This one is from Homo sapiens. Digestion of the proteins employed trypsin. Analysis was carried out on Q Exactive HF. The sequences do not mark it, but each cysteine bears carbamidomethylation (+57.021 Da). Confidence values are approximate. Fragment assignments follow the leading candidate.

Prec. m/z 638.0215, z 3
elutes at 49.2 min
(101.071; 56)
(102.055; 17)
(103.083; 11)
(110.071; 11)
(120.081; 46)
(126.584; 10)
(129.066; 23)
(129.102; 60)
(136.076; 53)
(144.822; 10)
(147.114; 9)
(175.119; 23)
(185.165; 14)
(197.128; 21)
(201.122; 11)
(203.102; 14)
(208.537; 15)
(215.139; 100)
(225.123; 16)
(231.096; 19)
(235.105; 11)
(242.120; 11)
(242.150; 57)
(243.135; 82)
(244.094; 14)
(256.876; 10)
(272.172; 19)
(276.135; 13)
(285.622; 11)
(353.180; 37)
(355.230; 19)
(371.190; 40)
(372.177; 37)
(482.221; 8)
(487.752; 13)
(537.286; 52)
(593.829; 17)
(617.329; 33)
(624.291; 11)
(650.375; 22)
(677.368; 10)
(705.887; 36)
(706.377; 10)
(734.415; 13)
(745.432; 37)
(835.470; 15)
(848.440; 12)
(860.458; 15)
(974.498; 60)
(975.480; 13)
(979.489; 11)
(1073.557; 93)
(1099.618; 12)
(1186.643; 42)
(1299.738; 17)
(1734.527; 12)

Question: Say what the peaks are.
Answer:
* 175.119 = y(1) +R
* 617.329 = y(5)
* 745.432 = y(6) +K
* 860.458 = y(7) +D
* 974.498 = y(8) +N
* 487.752 = y(8)²⁺
* 1073.557 = y(9) +V
* 537.286 = y(9)²⁺
* 1186.643 = y(10) +I
* 593.829 = y(10)²⁺
* 1299.738 = y(11) +L
* 650.375 = y(11)²⁺
* 835.470 = y(14)²⁺ +ELQ
* 243.135 = b(2) +IE
* 372.177 = b(3) +E
* 705.887 = y(12)-NH3²⁺
* 225.123 = b(2)-H2O
* 215.139 = a(2)
* 242.150 = int. LQ
* 353.180 = int. ELQ-H2O
* 371.190 = int. ELQ
* 101.071 = imm. Q
* 102.055 = imm. E

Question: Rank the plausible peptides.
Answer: IEELQLIVNDKSQNLR
Certainty: high

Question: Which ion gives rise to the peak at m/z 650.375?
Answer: The peak at m/z 650.375 belongs to y(11)²⁺, i.e. the last 11 residues (LIVNDKSQNLR), charge 2+.

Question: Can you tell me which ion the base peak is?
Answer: It is a(2) at m/z 215.139: the first 2 residues (IE), charge 1+, minus CO.

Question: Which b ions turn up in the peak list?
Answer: b2 and b3.